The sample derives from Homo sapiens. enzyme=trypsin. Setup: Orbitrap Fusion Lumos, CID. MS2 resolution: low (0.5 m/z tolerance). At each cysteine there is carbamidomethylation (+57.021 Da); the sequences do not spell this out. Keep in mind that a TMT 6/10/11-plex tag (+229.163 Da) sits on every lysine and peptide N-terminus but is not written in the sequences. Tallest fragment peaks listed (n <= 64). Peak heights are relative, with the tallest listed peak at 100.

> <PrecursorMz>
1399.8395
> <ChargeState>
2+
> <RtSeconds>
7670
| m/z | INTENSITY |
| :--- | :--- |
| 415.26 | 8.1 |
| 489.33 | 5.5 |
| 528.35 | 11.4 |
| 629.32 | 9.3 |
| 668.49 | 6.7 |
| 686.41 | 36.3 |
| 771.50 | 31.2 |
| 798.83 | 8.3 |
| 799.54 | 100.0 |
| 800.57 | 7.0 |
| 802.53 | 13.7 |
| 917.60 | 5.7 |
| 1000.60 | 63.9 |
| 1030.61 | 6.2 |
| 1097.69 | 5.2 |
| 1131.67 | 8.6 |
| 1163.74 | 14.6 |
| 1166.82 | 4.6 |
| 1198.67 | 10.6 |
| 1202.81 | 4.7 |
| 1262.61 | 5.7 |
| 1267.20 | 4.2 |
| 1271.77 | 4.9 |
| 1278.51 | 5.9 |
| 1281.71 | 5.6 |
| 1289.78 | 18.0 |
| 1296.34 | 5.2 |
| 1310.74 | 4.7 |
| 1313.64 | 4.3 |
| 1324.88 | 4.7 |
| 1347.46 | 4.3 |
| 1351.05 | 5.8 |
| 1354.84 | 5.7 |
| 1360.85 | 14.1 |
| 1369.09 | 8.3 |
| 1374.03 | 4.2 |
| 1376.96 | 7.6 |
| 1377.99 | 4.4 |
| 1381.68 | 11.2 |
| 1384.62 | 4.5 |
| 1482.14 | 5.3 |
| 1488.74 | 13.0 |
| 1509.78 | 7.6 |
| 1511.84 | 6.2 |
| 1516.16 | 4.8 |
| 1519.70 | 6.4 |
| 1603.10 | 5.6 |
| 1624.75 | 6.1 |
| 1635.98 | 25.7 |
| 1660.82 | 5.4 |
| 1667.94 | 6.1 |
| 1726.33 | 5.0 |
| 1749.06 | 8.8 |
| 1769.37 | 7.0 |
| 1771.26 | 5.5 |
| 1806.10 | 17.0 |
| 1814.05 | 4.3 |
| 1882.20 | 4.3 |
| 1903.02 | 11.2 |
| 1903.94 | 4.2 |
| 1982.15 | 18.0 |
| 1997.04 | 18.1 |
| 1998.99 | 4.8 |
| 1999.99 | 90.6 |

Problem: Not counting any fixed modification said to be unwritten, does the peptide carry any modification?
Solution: No, none.

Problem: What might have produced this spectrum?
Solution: NALTGLPPGLFQASATLDTLVLK
Probability correct: 0.99

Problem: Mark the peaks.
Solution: b2 at 415.26, y2 at 489.33, b3 at 528.35, b4 at 629.32, b5-H2O at 668.49, b5 at 686.41, a6 at 771.50, b6 at 799.54, b6 iso1 at 800.57, y5 at 802.53, y6 at 917.60, y17²⁺ at 1000.60, y7 at 1030.61, y8 at 1131.67, b10 at 1163.74, y9 at 1202.81, y10-H2O at 1271.77, y10 at 1289.78, b11 at 1310.74, y11 at 1360.85, y12 at 1488.74, b13 at 1509.78, y13 at 1635.98, b15 at 1667.94, y14 at 1749.06, y15 at 1806.10, b17 at 1882.20, y16 at 1903.02, y16 iso1 at 1903.94, y17-H2O at 1982.15, b18 at 1997.04, y17 at 1999.99

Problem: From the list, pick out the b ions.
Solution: b2, b3, b4, b5, b6, b10, b11, b13, b15, b17 and b18.

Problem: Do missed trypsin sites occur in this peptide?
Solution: No missed cleavages.